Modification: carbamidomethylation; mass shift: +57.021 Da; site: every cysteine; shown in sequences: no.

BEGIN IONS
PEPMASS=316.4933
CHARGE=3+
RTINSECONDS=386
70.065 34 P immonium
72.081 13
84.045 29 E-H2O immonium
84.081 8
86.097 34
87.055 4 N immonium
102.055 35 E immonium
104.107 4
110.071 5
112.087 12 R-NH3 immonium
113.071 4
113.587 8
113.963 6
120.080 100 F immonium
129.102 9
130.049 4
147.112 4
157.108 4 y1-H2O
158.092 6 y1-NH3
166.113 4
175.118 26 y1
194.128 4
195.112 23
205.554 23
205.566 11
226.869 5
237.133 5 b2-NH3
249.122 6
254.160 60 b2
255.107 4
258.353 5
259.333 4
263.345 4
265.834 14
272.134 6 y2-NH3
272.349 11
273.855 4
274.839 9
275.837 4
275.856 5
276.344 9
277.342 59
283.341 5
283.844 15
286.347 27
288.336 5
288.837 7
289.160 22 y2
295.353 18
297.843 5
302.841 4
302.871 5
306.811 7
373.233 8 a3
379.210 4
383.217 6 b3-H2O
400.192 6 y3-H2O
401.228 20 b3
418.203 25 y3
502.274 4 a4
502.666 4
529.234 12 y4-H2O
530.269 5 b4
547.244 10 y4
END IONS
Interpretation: RPFEENR
Posterior probability: 99%
Calculated monoisotopic mass: 946.4621 Da; Explained intensity: 52%; Bonds covered: 5 of 6; Protein match: Heterogeneous nuclear ribonucleoprotein U-like protein 1 (Hnrnpul1, Q8VDM6); Location: 174-180; Stretches of unproven order: R1-P2

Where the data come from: Organism(s): Mus musculus. Sample conditions: treatment: anti-DBT antibody pull-down. Cleaved with trypsin. Mass spectrometer: Q Exactive. Fragmentation method: HCD.